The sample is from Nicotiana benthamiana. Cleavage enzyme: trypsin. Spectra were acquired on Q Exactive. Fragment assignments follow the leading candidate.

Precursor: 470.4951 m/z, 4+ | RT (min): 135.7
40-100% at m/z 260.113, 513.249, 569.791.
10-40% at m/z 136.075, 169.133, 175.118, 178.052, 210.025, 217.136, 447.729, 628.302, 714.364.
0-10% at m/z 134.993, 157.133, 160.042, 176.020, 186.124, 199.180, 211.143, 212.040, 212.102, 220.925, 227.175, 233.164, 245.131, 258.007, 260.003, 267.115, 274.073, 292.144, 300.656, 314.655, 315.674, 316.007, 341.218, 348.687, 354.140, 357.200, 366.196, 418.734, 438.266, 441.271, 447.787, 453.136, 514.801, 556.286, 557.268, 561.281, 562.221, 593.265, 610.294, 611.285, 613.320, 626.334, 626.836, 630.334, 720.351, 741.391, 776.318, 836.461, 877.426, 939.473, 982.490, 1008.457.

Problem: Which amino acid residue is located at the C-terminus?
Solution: The residue is arginine (R).

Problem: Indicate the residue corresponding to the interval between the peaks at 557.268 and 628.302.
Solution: Difference 71.034, in line with alanine (A) (residue mass 71.037).

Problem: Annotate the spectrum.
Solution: 175.118 (y1), 315.674 (y5(2+)), 366.196 (y6(2+)), 447.729 (y7(2+)), 513.249 (y8(2+)), 569.791 (y9(2+)), 626.334 (y10(2+)), 557.268 (b6), 628.302 (b7), 314.655 (b7(2+)), 741.391 (b8), 613.320 (y5-NH3), 714.364 (y6-NH3), 877.426 (y7-NH3), 1008.457 (y8-NH3), 561.281 (y9-NH3(2+)), 610.294 (b7-H2O), 836.461 (b9-H2O), 418.734 (b9-H2O(2+)), 186.124 (int(GK)), 199.180 (int(IL-CO)), 217.136 (int(LM-CO)), 227.175 (int(IL)), 245.131 (int(LM)), 136.075 (Imm-Y), 626.836 (y10(2+) M+1)

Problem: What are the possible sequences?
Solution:
1) AGKEGNAILMYTGNQRR (confidence 99%)

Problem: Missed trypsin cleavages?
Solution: Yes; the enzyme missed 2, after K3 and R16.

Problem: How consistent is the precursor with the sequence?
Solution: The calculated m/z is 470.4955, so the error is -0.9 ppm.

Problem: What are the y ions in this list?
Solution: y1, y5, y6, y7, y8, y9 and y10.